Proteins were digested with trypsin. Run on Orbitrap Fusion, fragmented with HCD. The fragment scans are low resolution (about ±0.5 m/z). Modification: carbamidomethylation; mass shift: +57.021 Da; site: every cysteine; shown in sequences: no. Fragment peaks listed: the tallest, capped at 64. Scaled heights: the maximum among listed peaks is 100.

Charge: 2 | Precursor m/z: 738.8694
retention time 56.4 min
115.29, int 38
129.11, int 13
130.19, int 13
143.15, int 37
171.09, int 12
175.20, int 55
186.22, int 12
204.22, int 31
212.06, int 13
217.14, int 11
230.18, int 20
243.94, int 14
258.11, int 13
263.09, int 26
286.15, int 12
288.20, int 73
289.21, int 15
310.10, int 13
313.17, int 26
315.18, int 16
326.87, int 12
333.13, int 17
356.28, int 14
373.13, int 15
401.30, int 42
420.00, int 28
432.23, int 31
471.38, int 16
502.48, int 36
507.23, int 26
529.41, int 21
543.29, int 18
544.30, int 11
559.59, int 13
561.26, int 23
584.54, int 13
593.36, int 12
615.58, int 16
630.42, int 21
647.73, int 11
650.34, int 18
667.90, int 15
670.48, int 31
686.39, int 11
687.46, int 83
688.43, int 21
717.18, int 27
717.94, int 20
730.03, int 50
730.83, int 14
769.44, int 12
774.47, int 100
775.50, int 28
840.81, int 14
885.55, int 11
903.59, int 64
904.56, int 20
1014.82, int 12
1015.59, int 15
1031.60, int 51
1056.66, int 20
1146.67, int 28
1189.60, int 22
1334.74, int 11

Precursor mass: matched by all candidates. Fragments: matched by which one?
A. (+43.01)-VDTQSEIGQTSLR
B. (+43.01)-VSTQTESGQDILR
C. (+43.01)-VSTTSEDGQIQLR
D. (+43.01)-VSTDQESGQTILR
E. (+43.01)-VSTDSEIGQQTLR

Best fit: D
Matched b and y ion counts: 10 for A, 9 for B, 10 for C, 15 for D and 10 for E.

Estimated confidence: fairly confident, 85%
Peak identities:
115.29 → a1+
143.15 → b1+
175.20 → y1+
212.06 → b2-H2O+
230.18 → b2+
288.20 → y2+
313.17 → b3-H2O+
401.30 → y3+
502.48 → y4+
630.42 → y5+
667.90 → y12++
670.48 → y6-NH3+
686.39 → b6-NH3+
687.46 → y6+
688.43 → y6+ isotope
730.03 → precursor-H2O++
774.47 → y7+
775.50 → y7+ isotope
885.55 → y8-H2O+
903.59 → y8+
904.56 → y8+ isotope
1031.60 → y9+
1146.67 → y10+
1189.60 → b11+
1334.74 → y12+